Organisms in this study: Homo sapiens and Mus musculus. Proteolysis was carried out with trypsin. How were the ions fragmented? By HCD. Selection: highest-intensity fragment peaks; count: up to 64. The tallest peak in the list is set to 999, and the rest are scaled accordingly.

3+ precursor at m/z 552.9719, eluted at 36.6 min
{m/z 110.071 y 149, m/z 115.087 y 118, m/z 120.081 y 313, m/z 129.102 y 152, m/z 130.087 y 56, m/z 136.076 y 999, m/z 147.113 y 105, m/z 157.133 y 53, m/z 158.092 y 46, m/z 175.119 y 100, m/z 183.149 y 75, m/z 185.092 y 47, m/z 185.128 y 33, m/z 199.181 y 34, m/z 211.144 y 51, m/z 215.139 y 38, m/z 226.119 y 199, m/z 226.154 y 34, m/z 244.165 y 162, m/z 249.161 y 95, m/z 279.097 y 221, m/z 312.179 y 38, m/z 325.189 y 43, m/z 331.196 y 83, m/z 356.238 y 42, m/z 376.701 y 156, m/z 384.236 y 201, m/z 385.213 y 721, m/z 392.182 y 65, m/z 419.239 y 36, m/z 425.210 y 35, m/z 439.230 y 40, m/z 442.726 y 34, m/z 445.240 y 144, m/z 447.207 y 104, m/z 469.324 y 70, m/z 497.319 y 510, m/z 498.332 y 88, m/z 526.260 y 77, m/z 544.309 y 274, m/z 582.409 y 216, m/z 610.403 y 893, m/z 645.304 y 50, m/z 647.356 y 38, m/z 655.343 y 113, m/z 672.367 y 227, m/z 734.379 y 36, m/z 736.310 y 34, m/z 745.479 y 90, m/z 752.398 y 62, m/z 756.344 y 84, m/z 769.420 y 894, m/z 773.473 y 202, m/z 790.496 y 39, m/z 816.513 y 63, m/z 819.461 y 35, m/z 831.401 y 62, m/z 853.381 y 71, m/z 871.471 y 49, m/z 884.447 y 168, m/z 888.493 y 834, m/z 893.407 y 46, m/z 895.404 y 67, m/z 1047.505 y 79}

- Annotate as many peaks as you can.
  y1 (147.113), y2 (244.165), y3 (331.196), y4 (445.240), y5 (544.309), y6 (672.367), y7 (769.420), y7(2+) (385.213), y8 (884.447), y8(2+) (442.726), y9 (1047.505), b3 (384.236), b4 (497.319), b4(2+) (249.161), b5 (610.403), b6 (773.473), b7 (888.493), y1-18 (129.102), y1-17 (130.087), y2-18 (226.154), y6-17 (655.343), y7-17 (752.398), y7-17(2+) (376.701), b7-17 (871.471), a3 (356.238), a4 (469.324), a5 (582.409), internal-SP (185.092), internal-PQ (226.119), internal-YD (279.097), internal-PQV (325.189), internal-LYD (392.182), internal-PQVN (439.230), internal-PQVNS (526.260), Imm-Y (136.076)

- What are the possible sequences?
  1) RQVLLYDPQVNSPK	confident, 99%

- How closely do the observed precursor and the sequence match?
  Calculated m/z: 552.9738; error: -3.4 ppm.

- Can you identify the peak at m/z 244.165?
  m/z 244.165: y2, the last 2 residues (PK), charge 1+.

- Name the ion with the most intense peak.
  m/z 136.076 = Imm-Y; the immonium ion of tyrosine.